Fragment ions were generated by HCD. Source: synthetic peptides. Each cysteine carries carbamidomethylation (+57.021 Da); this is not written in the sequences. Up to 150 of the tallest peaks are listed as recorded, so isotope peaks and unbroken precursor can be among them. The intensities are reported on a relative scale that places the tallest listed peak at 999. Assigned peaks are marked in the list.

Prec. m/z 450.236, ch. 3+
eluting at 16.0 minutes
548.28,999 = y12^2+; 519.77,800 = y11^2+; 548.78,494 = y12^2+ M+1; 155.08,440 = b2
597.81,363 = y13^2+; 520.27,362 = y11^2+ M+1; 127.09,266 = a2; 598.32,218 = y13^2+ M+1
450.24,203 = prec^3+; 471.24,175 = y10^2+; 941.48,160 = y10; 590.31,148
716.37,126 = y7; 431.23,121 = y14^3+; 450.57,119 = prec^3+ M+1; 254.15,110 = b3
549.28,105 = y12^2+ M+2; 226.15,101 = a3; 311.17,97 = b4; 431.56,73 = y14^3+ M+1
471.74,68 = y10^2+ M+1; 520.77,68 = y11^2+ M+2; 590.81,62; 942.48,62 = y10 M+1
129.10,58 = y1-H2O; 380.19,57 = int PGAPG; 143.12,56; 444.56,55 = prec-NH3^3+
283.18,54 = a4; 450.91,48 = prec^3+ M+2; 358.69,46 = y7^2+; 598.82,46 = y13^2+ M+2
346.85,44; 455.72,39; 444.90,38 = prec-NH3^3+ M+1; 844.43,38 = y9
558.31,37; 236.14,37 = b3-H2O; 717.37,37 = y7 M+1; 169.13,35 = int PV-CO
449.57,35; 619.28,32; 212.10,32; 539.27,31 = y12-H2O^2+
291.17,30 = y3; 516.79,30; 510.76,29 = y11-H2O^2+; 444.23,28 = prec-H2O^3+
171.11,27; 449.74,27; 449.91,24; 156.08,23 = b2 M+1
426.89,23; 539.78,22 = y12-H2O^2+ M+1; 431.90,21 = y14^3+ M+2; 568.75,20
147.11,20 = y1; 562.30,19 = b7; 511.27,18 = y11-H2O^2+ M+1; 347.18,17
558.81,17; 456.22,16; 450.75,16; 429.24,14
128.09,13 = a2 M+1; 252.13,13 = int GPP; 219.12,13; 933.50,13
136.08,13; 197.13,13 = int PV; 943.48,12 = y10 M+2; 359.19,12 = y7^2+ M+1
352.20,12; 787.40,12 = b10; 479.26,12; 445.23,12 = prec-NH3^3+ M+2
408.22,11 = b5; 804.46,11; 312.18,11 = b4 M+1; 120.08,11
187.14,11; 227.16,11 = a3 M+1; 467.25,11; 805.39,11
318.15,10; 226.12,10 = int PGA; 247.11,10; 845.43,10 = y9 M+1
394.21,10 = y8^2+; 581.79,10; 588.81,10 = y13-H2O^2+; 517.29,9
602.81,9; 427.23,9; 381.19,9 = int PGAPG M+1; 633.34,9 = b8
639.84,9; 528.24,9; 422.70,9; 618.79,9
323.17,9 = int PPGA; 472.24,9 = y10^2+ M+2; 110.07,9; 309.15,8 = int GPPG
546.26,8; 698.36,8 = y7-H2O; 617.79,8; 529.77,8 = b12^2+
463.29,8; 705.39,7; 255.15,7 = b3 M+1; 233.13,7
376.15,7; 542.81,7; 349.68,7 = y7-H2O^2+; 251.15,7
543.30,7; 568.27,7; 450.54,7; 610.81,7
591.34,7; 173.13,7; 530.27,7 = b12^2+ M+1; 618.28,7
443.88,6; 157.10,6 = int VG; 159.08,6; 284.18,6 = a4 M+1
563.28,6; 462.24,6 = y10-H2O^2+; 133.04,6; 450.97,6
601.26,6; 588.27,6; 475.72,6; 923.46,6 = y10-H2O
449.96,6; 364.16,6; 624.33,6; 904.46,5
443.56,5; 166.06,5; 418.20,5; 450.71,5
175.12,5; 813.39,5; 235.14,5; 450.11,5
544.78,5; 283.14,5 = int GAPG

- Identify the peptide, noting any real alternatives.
  GPVGPPGAPGRDGSK, confident